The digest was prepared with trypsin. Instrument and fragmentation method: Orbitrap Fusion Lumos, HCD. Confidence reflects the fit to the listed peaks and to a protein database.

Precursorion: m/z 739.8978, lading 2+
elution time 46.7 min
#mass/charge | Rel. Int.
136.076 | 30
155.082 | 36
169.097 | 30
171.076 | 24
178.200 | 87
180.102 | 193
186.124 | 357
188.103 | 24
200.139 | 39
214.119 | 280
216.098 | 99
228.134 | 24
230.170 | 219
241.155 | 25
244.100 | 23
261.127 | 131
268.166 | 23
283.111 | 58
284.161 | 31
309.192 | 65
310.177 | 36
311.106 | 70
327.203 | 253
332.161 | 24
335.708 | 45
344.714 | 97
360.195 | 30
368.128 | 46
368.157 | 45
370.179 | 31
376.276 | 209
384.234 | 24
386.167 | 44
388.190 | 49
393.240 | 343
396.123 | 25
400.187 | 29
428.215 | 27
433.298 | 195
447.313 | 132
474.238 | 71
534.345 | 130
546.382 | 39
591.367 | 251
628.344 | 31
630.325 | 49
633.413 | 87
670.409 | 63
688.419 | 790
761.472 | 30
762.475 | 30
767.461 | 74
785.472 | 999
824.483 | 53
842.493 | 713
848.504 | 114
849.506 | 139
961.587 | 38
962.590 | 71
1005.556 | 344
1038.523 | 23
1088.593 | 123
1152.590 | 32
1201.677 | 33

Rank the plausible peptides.
1. NVLM(ox)YGPPGTGK(tmt) (99%)

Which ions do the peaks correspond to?
m/z 136.076: immonium Y
m/z 155.082: int(GP)
m/z 186.124: a2
m/z 214.119: b2
m/z 216.098: int(GTG)
m/z 230.170: whole tag
m/z 261.127: int(LM(ox))
m/z 283.111: int(M(ox)Y-CO)
m/z 309.192: b3-H2O
m/z 310.177: b3-NH3
m/z 311.106: int(M(ox)Y)
m/z 327.203: b3
m/z 360.195: int(VLM(ox))
m/z 368.128: int(M(ox)YG)
m/z 376.276: y1
m/z 384.234: y6-H2O++
m/z 393.240: y6++
m/z 433.298: y2
m/z 474.238: b4
m/z 534.345: y3
m/z 591.367: y4
m/z 630.325: b6-CH4SO
m/z 670.409: y5-H2O
m/z 688.419: y5
m/z 767.461: y6-H2O
m/z 785.472: y6
m/z 824.483: y7-H2O
m/z 842.493: y7
m/z 1005.556: y8
m/z 1088.593: y9-CH4SO
m/z 1152.590: y9
m/z 1201.677: y10-CH4SO